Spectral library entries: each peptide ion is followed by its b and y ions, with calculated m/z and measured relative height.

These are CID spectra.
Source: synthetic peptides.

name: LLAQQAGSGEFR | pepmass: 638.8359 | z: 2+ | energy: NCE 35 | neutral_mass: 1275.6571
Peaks
227.175:17.94 b2+
298.213:7.69 b3+
322.187:23.07 y2+
362.175:2.56 y7++
426.271:23.07 b4+
451.230:5.13 y3+
490.233:20.51 y9++
508.251:41.02 y4+
525.752:71.78 y10++
554.330:33.33 b5+
582.294:17.94 y11++
595.283:53.86 y5+
625.367:48.71 b6+
652.305:100.00 y6+
682.388:25.63 b7+
723.342:79.49 y7+
769.420:12.82 b8+
826.442:5.13 b9+
851.401:76.90 y8+
955.484:15.38 b10+
979.459:17.94 y9+
1050.496:51.27 y10+
1102.553:10.25 b11+
$$$$

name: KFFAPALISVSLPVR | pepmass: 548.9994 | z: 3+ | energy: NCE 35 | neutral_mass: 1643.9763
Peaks
175.119:2.06 y1+
242.666:1.03 y4++
274.187:1.03 y2+
335.716:4.12 y6++
371.240:52.59 y3+
379.232:9.28 y7++
388.229:3.09 b7++
423.239:2.06 b3+
435.774:6.19 y8++
444.771:16.49 b8++
484.324:34.01 y4+
488.287:20.62 b9++
492.316:3.09 y9++
494.276:17.53 b4+
527.835:8.25 y10++
537.821:31.96 b10++
571.356:100.00 y5+
576.361:1.03 y11++
581.337:50.54 b11++
611.880:2.06 y12++
637.879:24.74 b12++
662.366:3.09 b6+
670.425:14.43 y6+
686.405:3.09 b13++
735.940:2.06 b14++
757.457:23.71 y7+
758.948:11.34 y14++
775.450:16.49 b7+
870.541:2.06 y8+
888.534:10.31 b8+
975.566:4.12 b9+
$$$$

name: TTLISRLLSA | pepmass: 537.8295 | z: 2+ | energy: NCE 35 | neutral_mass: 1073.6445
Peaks
177.087:24.00 y2+
203.103:6.00 b2+
290.171:5.00 y3+
316.187:7.00 b3+
393.248:5.00 b7++
403.255:7.00 y4+
429.271:13.00 b4+
436.782:23.00 y8++
449.790:22.00 b8++
487.306:1.00 y9++
493.306:27.00 b9++
516.303:4.00 b5+
559.356:7.00 y5+
646.388:35.01 y6+
672.404:8.00 b6+
759.472:23.00 y7+
785.488:21.00 b7+
872.556:32.01 y8+
898.572:100.00 b8+
$$$$

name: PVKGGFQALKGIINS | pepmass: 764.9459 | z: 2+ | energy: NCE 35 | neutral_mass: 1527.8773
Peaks
325.223:6.00 b3+
333.177:4.00 y3+
382.245:3.00 b4+
393.219:2.00 b8++
439.266:2.00 b5+
446.261:1.00 y4+
503.282:2.00 y5+
513.808:3.00 b10++
542.319:5.00 b11++
545.816:2.00 y10++
574.327:3.00 y11++
586.335:11.00 b6+
598.861:22.00 b12++
602.838:1.00 y12++
631.377:21.00 y6+
655.403:66.99 b13++
666.885:60.99 y13++
712.425:100.00 b14++
714.393:15.00 b7+
716.420:5.00 y14++
744.461:7.00 y7+
785.430:11.00 b8+
815.499:9.00 y8+
898.515:31.01 b9+
943.557:5.00 y9+
1026.609:25.00 b10+
1083.631:4.00 b11+
1090.625:5.00 y10+
1147.647:6.00 y11+
1196.715:26.00 b12+
1204.668:25.00 y12+
1309.799:8.00 b13+
1332.763:4.00 y13+
$$$$

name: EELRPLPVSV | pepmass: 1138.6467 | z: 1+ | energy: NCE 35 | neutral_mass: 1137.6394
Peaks
401.239:4.00 y4+
528.278:6.00 b4+
611.376:4.00 y6+
738.414:2.00 b6+
767.477:2.00 y7+
880.561:100.00 y8+
934.536:2.00 b8+
1009.604:13.00 y9+
1021.568:12.00 b9+
$$$$

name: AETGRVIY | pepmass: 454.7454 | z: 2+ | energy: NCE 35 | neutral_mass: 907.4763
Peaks
182.081:50.98 y1+
201.087:29.00 b2+
295.165:7.00 y2+
302.135:6.00 b3+
307.666:2.00 b6++
354.706:27.00 y6++
364.208:18.99 b7++
394.234:2.00 y3+
419.227:3.00 y7++
515.257:4.00 b5+
550.335:1.00 y4+
607.356:13.00 y5+
614.326:12.00 b6+
708.404:77.00 y6+
727.410:100.00 b7+
$$$$

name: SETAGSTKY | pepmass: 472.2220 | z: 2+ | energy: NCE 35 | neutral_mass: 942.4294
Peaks
182.081:56.98 y1+
217.082:30.22 b2+
310.176:4.65 y2+
318.130:12.79 b3+
364.185:8.14 y7++
381.685:17.44 b8++
389.167:5.81 b4+
411.224:5.81 y3+
428.706:4.65 y8++
446.188:6.98 b5+
498.256:5.81 y4+
533.220:5.81 b6+
555.277:26.73 y5+
626.314:18.60 y6+
634.268:11.63 b7+
727.362:61.62 y7+
762.363:100.00 b8+
$$$$

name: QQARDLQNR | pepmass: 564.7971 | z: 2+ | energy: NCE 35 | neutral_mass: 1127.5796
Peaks
175.119:11.11 y1+
417.220:11.11 y3+
436.738:5.55 y7++
484.263:5.55 b4+
500.768:11.11 y8++
530.305:100.00 y4+
599.290:66.65 b5+
645.331:22.22 y5+
840.432:5.55 b7+
954.475:11.11 b8+
$$$$

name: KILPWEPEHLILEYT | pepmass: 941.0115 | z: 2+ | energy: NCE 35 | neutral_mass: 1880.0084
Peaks
283.129:1.00 y2+
355.270:4.00 b3+
525.255:2.00 y4+
565.803:3.00 b9++
622.314:9.00 y10++
638.402:2.00 b5+
678.887:14.00 b11++
735.429:18.99 b12++
751.424:1.00 y6+
763.880:2.00 y12++
767.445:14.00 b6+
799.951:74.02 b13++
820.422:3.00 y13++
881.482:100.00 b14++
888.483:2.00 y7+
993.540:3.00 b8+
1114.578:12.00 y9+
1130.599:4.00 b9+
1243.620:9.00 y10+
1356.767:17.00 b11+
1469.851:6.00 b12+
1526.753:18.01 y12+
1598.894:2.00 b13+
1639.837:2.00 y13+
$$$$

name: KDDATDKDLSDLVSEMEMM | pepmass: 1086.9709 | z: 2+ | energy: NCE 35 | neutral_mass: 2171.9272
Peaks
359.156:5.00 b3+
410.141:3.00 y3+
430.193:2.00 b4+
501.741:2.00 b9++
531.241:8.00 b5+
541.182:9.00 y4+
545.257:3.00 b10++
602.770:3.00 b11++
646.268:28.00 b6+
659.312:6.00 b12++
670.224:6.00 y5+
708.846:7.00 b13++
752.362:5.00 b14++
757.257:16.00 y6+
764.341:25.00 y13++
774.363:23.00 b7+
816.884:14.00 b15++
821.854:4.00 y14++
856.325:11.00 y7+
872.378:10.00 y15++
882.404:26.00 b16++
889.390:21.00 b8+
907.896:5.00 y16++
946.925:73.00 b17++
965.410:8.00 y17++
969.409:18.01 y8+
1002.474:33.01 b9+
1012.445:87.99 b18++
1022.923:72.02 y18++
1089.506:3.00 b10+
1171.468:5.00 y10+
1204.533:42.99 b11+
1284.552:9.00 y11+
1317.617:35.01 b12+
1399.579:8.00 y12+
1416.685:100.00 b13+
1503.717:15.00 b14+
1527.674:24.00 y13+
1632.760:21.00 b15+
1642.701:5.00 y14+
1743.749:3.00 y15+
1763.800:7.00 b16+
1814.786:9.00 y16+
1892.843:3.00 b17+
1929.813:7.00 y17+
$$$$

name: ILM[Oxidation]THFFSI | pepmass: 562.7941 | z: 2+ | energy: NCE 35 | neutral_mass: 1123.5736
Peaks
219.134:50.00 y2+
227.175:11.00 b2+
366.202:8.00 y3+
374.211:3.00 b3+
380.197:1.00 b6++
449.710:8.00 y7++
453.731:11.00 b7++
475.258:4.00 b4+
497.247:62.99 b8++
506.252:17.00 y8++
513.271:12.00 y4+
612.317:15.00 b5+
650.330:4.00 y5+
751.377:12.00 y6+
759.386:16.00 b6+
898.413:45.00 y7+
906.454:100.00 b7+
993.486:38.99 b8+
1011.497:8.00 y8+
$$$$

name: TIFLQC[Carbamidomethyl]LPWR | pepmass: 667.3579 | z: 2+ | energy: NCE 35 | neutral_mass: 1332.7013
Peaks
215.139:4.00 b2+
361.198:3.00 y2+
362.207:9.00 b3+
430.216:2.00 y6++
458.251:100.00 y3+
475.292:6.00 b4+
560.292:54.98 y8++
571.335:22.00 y4+
603.350:8.00 b5+
616.834:8.00 y9++
731.366:32.01 y5+
763.381:16.00 b6+
859.424:32.01 y6+
876.465:43.99 b7+
972.508:13.00 y7+
973.518:6.00 b8+
1119.577:25.00 y8+
1159.597:4.00 b9+
$$$$

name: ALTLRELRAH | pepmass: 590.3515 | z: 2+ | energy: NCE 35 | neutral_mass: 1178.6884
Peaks
185.128:3.28 b2+
227.114:13.11 y2+
286.176:9.84 b3+
313.174:3.28 y5++
342.706:3.28 b6++
383.215:8.20 y3+
391.225:3.28 y6++
399.260:4.92 b4+
447.767:6.56 y7++
477.298:68.85 b8++
496.299:67.24 y4+
498.291:32.79 y8++
512.817:60.64 b9++
555.361:26.22 b5+
625.342:21.31 y5+
684.404:100.00 b6+
781.443:4.92 y6+
797.488:11.47 b7+
894.527:4.92 y7+
953.589:6.56 b8+
995.574:1.64 y8+
1024.626:18.03 b9+
$$$$

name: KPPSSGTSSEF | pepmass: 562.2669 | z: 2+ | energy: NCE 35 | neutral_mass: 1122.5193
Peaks
166.086:12.00 y1+
226.155:7.00 b2+
277.650:3.00 b6++
295.129:4.00 y2+
323.208:2.00 b3+
328.174:1.00 b7++
382.161:5.00 y3+
410.240:9.00 b4+
415.206:4.00 b9++
469.193:10.00 y4+
479.727:31.01 b10++
497.272:13.00 b5+
554.293:32.01 b6+
570.241:3.00 y5+
627.262:10.00 y6+
655.341:24.00 b7+
714.294:14.00 y7+
742.373:23.00 b8+
801.326:3.00 y8+
829.405:29.00 b9+
898.379:12.00 y9+
958.448:100.00 b10+
995.432:2.00 y10+
$$$$